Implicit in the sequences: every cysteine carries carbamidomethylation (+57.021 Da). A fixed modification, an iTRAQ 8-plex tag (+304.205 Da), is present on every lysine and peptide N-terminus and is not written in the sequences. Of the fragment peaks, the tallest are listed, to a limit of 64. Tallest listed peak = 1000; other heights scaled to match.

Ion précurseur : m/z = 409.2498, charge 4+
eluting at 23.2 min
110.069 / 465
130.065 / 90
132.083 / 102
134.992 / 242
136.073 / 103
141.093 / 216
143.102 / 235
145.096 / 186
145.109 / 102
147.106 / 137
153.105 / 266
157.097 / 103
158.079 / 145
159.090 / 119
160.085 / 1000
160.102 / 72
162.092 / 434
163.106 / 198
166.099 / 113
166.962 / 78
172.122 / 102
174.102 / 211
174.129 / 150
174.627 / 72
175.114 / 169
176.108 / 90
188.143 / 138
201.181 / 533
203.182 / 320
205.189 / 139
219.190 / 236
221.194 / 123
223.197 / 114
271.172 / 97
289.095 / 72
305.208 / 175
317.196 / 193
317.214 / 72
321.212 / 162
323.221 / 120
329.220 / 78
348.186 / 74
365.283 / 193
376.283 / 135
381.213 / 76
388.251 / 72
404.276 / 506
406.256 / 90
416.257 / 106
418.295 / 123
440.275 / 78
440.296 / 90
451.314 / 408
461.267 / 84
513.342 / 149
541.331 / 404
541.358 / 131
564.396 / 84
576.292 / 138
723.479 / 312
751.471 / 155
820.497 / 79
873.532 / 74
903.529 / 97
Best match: VHPISTMIK [99%]
Modifications: only the fixed ones
Chemical formula: C60[13C]14H128N18[15N]2O18S
Calculated monoisotopic mass: 1632.9847 Da
Precursor mass error: -8.9 ppm
Cleavages seen: 5 of 8
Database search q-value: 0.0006
From protein: L-lactate dehydrogenase A chain (Ldha, P06151)
Location: 270-278
Residues the ladder does not order: P3-I4, S5-M7
Interpreted peaks:
110.069 / 465 imm. H
130.065 / 90 unassigned
132.083 / 102 unassigned
134.992 / 242 unassigned
136.073 / 103 unassigned
141.093 / 216 unassigned
143.102 / 235 unassigned
145.096 / 186 unassigned
145.109 / 102 unassigned
147.106 / 137 unassigned
153.105 / 266 unassigned
157.097 / 103 unassigned
158.079 / 145 unassigned
159.090 / 119 unassigned
160.085 / 1000 unassigned
160.102 / 72 unassigned
162.092 / 434 unassigned
163.106 / 198 unassigned
166.099 / 113 unassigned
166.962 / 78 unassigned
172.122 / 102 unassigned
174.102 / 211 unassigned
174.129 / 150 unassigned
174.627 / 72 unassigned
175.114 / 169 unassigned
176.108 / 90 unassigned
188.143 / 138 unassigned
201.181 / 533 unassigned
203.182 / 320 unassigned
205.189 / 139 unassigned
219.190 / 236 unassigned
221.194 / 123 unassigned
223.197 / 114 unassigned
271.172 / 97 b2²⁺
289.095 / 72 unassigned
305.208 / 175 cleaved tag
317.196 / 193 unassigned
317.214 / 72 unassigned
321.212 / 162 unassigned
323.221 / 120 unassigned
329.220 / 78 unassigned
348.186 / 74 unassigned
365.283 / 193 unassigned
376.283 / 135 a1
381.213 / 76 unassigned
388.251 / 72 unassigned
404.276 / 506 b1
406.256 / 90 unassigned
416.257 / 106 unassigned
418.295 / 123 unassigned
440.275 / 78 unassigned
440.296 / 90 unassigned
451.314 / 408 y1
461.267 / 84 b6-H2O²⁺
513.342 / 149 a2
541.331 / 404 b2
541.358 / 131 unassigned
564.396 / 84 y2
576.292 / 138 unassigned
723.479 / 312 a4
751.471 / 155 b4
820.497 / 79 b5-H2O
873.532 / 74 unassigned
903.529 / 97 unassigned

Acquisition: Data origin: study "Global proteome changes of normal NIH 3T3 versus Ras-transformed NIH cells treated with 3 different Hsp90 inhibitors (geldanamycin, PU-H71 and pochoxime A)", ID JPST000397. The biological material was derived from Mus musculus. Conditions of this sample: material: cultured fibroblast cells; time: 24 h treatment; medium: DMEM with 10% fetal bovine serum; mixed in run: normal NIH-3T3 and Ras-transformed NIH-3T3 cells treated with vehicle (DMSO), geldanamycin, PU-H71 or pochoxime A. Cleavage enzyme: trypsin. Spectra from TripleTOF 5600.